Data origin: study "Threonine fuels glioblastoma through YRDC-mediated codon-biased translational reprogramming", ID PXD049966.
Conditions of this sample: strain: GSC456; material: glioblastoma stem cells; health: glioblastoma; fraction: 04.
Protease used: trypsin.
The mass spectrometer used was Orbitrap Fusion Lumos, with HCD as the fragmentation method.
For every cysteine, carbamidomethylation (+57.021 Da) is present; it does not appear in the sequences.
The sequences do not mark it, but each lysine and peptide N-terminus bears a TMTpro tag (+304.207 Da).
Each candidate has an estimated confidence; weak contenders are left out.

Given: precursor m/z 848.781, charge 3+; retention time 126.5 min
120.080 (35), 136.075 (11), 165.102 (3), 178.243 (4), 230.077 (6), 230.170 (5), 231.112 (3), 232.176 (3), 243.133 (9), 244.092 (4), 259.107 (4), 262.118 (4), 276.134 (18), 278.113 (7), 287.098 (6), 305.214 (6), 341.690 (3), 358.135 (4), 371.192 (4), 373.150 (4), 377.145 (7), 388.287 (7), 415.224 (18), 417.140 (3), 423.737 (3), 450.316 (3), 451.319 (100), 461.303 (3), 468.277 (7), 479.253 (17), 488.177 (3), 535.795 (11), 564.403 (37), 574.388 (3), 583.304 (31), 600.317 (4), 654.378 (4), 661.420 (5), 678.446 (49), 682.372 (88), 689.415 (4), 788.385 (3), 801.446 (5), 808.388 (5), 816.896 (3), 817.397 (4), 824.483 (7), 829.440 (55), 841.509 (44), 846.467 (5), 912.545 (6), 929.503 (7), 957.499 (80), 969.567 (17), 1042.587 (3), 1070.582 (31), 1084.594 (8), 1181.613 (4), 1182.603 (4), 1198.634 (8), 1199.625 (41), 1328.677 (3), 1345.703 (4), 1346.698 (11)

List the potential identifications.
YDVFQLEFNDGAYNIK (0.99)

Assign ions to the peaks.
y1+ at 451.319, b3+ at 682.372, b5+ at 957.499, b4+ at 829.440, y3+ at 678.446, y4+ at 841.509, b7+ at 1199.625, y2+ at 564.403, imm F at 120.080, b2+ at 583.304, b6+ at 1070.582, internal-FQ at 276.134, y6+ at 969.567, b8+ at 1346.698, imm Y at 136.075, internal-LE at 243.133, y7+ at 1084.594, y8+ at 1198.634, internal-YN at 278.113, b1+ at 468.277, a5+ at 929.503, y4-NH3+ at 824.483, internal-FND at 377.145, internal-NDG at 287.098, whole tag at 305.214, internal-ND at 230.077, y5+ at 912.545, y3-NH3+ at 661.420, a4+ at 801.446, internal-DGA at 244.092, b7-NH3+ at 1182.603, a3+ at 654.378, b7-H2O+ at 1181.613, internal-FN at 262.118, internal-NDGA at 358.135, internal-QLE at 371.192, y9+ at 1345.703, a6+ at 1042.587, b8-H2O+ at 1328.677

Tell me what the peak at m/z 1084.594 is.
mz=1084.594; ion=y7+; description=the last 7 residues (DGAYNIK), charge 1+